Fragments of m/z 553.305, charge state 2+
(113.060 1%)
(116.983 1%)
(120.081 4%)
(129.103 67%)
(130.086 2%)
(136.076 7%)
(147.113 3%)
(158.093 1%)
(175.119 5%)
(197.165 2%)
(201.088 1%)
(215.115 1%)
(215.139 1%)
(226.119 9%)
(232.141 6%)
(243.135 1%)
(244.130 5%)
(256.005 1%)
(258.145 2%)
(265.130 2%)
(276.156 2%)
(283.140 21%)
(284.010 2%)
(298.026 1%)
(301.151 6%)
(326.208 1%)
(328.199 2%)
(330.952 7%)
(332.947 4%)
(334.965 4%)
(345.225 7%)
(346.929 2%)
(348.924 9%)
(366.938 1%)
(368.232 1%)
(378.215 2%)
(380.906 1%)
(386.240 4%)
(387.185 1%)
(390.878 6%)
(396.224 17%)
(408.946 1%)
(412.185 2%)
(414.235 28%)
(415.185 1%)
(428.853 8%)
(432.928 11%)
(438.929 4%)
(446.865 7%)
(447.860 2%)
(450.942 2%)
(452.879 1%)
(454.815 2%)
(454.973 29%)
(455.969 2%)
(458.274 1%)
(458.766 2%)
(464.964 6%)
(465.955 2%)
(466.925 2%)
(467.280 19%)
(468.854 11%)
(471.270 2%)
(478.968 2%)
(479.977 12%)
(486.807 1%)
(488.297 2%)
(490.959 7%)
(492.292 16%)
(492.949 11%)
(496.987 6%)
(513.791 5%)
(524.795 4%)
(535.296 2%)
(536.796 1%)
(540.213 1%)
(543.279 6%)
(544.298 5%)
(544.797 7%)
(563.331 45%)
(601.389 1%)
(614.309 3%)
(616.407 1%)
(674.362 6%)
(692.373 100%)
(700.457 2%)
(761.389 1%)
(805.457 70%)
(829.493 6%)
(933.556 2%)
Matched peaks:
120.081 → Imm-F
158.093 → y1-NH3
175.119 → y1
201.088 → int. EA
215.115 → y2-NH3
215.139 → int. LE-CO
232.141 → y2
243.135 → int. LE
283.140 → b2-H2O
301.151 → b2
328.199 → y3-NH3
345.225 → y3
386.240 → a3
396.224 → b3-H2O
414.235 → b3
458.274 → y8-H2O²⁺
458.766 → y8-NH3²⁺
467.280 → y8²⁺
492.292 → y4
543.279 → b4
544.298 → precursor-H2O²⁺
544.797 → precursor-NH3²⁺
563.331 → y5
614.309 → b5
674.362 → y6-H2O
692.373 → y6
761.389 → b6
805.457 → y7
933.556 → y8
Best match: [Carbamyl]-EKLEAFLGR
Estimated confidence: almost certain, 99%
Molecular formula: C49H80N14O15; Calculated monoisotopic mass: 1104.5928 Da; Cleavages seen: 8 of 8; From protein: Sentrin-specific protease 8 (SENP8, Q96LD8); Location: 134-142; Organism: Homo sapiens; Order taken from the database: none

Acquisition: organism=Homo sapiens. Peptides were fragmented with HCD.